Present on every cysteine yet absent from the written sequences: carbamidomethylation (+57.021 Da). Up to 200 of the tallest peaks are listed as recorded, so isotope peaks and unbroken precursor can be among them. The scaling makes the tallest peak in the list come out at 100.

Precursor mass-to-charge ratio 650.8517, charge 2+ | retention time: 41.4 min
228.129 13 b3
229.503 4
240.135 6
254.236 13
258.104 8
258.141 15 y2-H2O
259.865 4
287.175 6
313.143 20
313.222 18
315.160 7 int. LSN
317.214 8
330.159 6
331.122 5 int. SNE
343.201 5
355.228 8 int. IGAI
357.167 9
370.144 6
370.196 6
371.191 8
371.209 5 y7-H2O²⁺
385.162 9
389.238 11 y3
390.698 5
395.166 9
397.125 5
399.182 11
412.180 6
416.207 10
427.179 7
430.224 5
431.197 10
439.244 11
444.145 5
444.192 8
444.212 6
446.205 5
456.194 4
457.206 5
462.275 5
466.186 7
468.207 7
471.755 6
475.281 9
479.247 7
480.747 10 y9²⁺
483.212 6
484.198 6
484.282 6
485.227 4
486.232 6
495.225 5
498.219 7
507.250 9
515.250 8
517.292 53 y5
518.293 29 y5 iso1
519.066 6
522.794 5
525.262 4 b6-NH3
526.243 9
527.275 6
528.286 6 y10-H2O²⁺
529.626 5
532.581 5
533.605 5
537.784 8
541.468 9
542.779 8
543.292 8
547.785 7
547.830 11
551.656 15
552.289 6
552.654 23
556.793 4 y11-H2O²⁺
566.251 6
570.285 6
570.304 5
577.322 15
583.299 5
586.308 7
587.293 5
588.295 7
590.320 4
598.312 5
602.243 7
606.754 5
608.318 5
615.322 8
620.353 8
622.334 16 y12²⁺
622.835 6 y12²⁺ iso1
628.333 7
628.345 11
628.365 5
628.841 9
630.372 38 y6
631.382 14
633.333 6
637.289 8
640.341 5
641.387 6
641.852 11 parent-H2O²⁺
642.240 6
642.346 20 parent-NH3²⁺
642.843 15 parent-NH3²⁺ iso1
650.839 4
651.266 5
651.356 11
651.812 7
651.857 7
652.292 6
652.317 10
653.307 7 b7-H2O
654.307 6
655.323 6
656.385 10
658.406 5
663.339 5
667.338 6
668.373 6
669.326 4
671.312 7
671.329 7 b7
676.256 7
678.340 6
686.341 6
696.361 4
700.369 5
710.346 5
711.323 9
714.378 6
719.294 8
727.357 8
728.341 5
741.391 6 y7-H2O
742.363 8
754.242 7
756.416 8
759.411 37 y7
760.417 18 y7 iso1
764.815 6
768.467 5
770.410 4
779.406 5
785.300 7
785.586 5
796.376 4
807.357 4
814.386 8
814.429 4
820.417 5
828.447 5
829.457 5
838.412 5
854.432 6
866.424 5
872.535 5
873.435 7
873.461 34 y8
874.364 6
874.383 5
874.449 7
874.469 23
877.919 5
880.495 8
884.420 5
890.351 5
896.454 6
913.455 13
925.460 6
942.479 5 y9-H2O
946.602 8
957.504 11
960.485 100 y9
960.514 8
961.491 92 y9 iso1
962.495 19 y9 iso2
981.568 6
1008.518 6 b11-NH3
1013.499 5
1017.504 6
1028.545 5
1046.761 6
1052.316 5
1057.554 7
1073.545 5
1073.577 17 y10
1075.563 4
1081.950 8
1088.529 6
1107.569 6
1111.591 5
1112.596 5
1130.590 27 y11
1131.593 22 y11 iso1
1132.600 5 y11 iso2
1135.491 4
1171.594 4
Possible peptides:
  GLGLSNEIGAIEK: high
Modified residues: none; Elemental formula: C56H97N15O20; Theoretical neutral mass: 1299.7034 Da; Precursor mass error: -11.2 ppm; Explained intensity: 37%; Bond coverage: 9 of 12; Measured neutral mass: 1299.689 Da; Stretches of unproven order: G9-A10, I11-K13

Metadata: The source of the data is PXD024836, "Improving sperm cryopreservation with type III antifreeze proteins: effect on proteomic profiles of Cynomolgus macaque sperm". Experimental condition: organism: Macaca fascicularis; material: sperm. The peptides result from digestion with trypsin. MS instrument: timsTOF Pro.